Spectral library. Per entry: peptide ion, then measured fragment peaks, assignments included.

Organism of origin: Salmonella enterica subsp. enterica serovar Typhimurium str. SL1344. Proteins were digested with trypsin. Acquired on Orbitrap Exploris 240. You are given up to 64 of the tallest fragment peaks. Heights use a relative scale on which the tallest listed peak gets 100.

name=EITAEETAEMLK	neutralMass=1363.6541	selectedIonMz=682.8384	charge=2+
#m/z (Th)	Relative intensity (%)	annotation
127.287	12
129.101	14	y1-H2O
145.097	17	internal-TA-CO
147.113	14	y1
173.092	17	internal-TA
183.143	14
197.128	17
201.087	15	internal-AE
209.482	12
215.139	100	a2
225.122	15	b2-H2O
226.794	23
226.818	16
243.135	30	b2
294.705	13
302.137	22	internal-TAE
308.161	16
314.121	18
326.169	28	b3-H2O
571.634	18
591.315	17	y5
624.331	16
692.359	35	y6
821.410	52	y7
848.410	23
950.443	86	y8
987.458	24
1021.487	41	y9
1122.528	96	y10
Match confidence: very strong

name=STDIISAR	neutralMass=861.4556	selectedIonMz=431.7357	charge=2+
#m/z (Th)	Relative intensity (%)	annotation
129.066	11
129.102	29
130.086	8
133.060	11
143.082	16
147.113	14
159.112	9
160.039	10
161.092	15	a2
171.077	17	b2-H2O
175.119	43	y1
183.151	10
189.087	11	b2
203.905	9
209.962	10
226.796	16
229.129	35	y2-NH3
286.102	23	b3-H2O
299.923	11
304.113	10	b3
322.780	10
333.189	33	y3
416.904	14
446.274	55	y4
559.353	29	y5
572.316	17
674.380	100	y6
747.174	15
Match confidence: very strong